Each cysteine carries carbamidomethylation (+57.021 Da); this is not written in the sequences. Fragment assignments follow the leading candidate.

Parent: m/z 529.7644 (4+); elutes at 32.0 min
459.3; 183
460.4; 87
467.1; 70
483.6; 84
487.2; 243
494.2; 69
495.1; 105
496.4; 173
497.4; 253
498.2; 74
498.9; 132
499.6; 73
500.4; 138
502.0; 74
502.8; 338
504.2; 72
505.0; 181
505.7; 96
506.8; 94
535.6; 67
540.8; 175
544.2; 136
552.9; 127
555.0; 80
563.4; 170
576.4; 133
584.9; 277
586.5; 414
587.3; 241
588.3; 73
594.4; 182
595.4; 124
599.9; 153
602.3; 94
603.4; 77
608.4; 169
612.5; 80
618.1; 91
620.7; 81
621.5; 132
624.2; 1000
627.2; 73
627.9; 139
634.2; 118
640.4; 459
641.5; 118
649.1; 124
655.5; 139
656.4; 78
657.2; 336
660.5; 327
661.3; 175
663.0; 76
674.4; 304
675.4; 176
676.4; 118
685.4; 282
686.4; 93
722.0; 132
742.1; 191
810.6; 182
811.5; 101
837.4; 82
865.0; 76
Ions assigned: 459.3 y4; 674.4 y6; 837.4 y7; 563.4 y9++; 685.4 y11++; 742.1 y12++; 810.6 y13++; 586.5 y14+++; 624.2 y15+++; 657.2 y16+++; 497.4 b4; 634.2 b5; 496.4 b8++; 576.4 b9++; 640.4 b10++; 722.0 b11++; 865.0 b14++; 675.4 y6 13C
Match: M(+15.99)VIHHLEDCQYSQALKK, 0.98
Modifications: oxidation on M1; Molecular formula: C91H146N26O28S2; Calculated monoisotopic mass: 2115.0241 Da; Matched intensity: 44%; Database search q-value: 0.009; Neutral mass: 2115.028 Da; Cleavage: one end was not made by the enzyme

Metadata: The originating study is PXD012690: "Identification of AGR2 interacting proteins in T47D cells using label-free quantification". The sample is from Homo sapiens. The study identifies proteins interacting with the ER protein disulfide isomerase AGR2 in T47D breast cancer cells. Lysates from DSP-crosslinked or non-crosslinked cells were pulled down with the AGR2-specific peptide aptamer E7 or the nonspecific control peptide F4. Eluates were analysed by label-free quantification LC-MS/MS in four technical injections each. Conditions of this sample: strain: T47D; material: cell lysate pull-down eluate; medium: DMEM high glucose with 10% fetal bovine serum. Enzyme used for proteolysis: trypsin. The instrument in this experiment was LTQ Orbitrap Velos; ions were fragmented by CID. Fragment tolerance: 0.5 m/z.